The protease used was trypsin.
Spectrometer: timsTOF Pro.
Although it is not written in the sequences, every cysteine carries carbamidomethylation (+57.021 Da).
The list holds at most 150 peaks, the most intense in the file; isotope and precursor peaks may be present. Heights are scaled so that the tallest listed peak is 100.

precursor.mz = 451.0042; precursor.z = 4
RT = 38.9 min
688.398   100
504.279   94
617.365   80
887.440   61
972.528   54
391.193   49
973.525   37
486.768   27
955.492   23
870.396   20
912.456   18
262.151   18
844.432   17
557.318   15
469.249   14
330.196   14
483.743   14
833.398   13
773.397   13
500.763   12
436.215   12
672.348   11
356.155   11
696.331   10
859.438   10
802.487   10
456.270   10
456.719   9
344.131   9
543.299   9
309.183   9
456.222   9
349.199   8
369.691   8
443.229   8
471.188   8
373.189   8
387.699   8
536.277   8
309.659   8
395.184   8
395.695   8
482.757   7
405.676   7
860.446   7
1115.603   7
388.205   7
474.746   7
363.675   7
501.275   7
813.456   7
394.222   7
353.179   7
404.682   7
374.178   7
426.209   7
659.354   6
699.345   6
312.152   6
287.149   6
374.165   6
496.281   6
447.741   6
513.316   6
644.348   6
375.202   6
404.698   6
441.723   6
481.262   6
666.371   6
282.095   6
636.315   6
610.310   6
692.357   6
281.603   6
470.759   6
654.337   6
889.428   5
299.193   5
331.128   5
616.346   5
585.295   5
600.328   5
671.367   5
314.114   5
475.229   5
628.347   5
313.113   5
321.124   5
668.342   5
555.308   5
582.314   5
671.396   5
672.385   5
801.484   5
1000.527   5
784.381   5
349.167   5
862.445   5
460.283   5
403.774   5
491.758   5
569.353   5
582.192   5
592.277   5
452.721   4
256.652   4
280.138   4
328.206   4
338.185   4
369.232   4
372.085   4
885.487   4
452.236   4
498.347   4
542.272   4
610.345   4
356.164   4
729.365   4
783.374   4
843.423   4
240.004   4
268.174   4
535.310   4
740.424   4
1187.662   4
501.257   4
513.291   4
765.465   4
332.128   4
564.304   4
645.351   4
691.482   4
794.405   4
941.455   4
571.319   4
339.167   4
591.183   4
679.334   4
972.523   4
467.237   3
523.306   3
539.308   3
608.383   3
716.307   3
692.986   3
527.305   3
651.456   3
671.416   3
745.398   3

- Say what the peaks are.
  y6 = 688.398, y4 = 504.279, y5 = 617.365, b8 = 887.440, y3 = 391.193, b8-NH3 = 870.396, y2 = 262.151, b5 = 557.318, b7 = 773.397, b9^2 = 500.763, a8 = 859.438, b4 = 456.270, y5^2 = 309.183, y3-H2O = 373.189, a8+i = 860.446, y3-NH3 = 374.165, b6 = 644.348, int(SEN) = 331.128, y5-NH3 = 600.328, y6-NH3 = 671.367, int(SEN-H2O) = 313.113, y7 = 801.484, b9 = 1000.527, b9-H2O^2 = 491.758, b2-NH3 = 268.174, b6+i = 645.351, a9 = 972.523, b5-H2O = 539.308, a7 = 745.398

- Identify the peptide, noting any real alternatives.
  #1 RKGNTSENLIALLESR (99%)

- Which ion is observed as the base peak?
  That's y6 at m/z 688.398, in other words the last 6 residues (ALLESR), charge 1+.

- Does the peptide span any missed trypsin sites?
  2 missed, following R1 and K2.

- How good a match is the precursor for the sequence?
  The deviation from the calculated m/z of 451.0036 is +1.3 ppm.

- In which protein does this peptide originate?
  Small ribosomal subunit protein uS4 (rpsD, B8H053), residues 80 to 95.